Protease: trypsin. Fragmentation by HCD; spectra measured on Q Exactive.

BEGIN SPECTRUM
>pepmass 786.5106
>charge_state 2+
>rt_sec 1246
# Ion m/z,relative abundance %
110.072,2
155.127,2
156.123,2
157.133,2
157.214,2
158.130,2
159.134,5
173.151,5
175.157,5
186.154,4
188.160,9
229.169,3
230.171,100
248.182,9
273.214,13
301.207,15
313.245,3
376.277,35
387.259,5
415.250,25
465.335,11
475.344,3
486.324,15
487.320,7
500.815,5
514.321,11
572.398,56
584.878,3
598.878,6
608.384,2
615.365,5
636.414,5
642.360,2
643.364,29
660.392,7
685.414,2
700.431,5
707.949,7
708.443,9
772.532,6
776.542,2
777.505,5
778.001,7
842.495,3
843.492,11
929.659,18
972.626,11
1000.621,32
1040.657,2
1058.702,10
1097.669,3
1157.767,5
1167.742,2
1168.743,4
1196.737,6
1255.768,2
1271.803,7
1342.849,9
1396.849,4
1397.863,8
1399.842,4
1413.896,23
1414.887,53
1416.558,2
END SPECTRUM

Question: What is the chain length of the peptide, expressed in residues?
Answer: Its length is 8 residues.

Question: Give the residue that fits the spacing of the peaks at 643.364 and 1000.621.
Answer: The step is 357.257; lysine (K) with a TMT 6/10/11-plex tag has residue mass 357.258 and matches it.

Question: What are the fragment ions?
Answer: 376.277 -> y1 +K[TMT6plex]; 475.344 -> y2 +V; 572.398 -> y3 +P; 929.659 -> y4 +K[TMT6plex]; 465.335 -> y4 2+; 1058.702 -> y5 +E; 1157.767 -> y6 +V; 1271.803 -> y7 +N; 636.414 -> y7 2+; 301.207 -> b1 +[TMT6plex]-A; 415.250 -> b2 +N; 514.321 -> b3 +V; 643.364 -> b4 +E; 1000.621 -> b5 +K[TMT6plex]; 500.815 -> b5 2+; 1097.669 -> b6 +P; 1196.737 -> b7 +V; 598.878 -> b7 2+; 273.214 -> a1; 387.259 -> a2; 486.324 -> a3; 615.365 -> a4; 972.626 -> a5; 1168.743 -> a7; 777.505 -> p-H2O 2+; 778.001 -> p-NH3 2+; 230.171 -> whole tag

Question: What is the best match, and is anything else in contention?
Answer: [TMT6plex]-ANVEK[TMT6plex]PVK[TMT6plex]
Assignment confidence: confident

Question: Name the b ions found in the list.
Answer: b1, b2, b3, b4, b5, b6 and b7.

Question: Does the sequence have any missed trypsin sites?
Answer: Missed cleavages: none.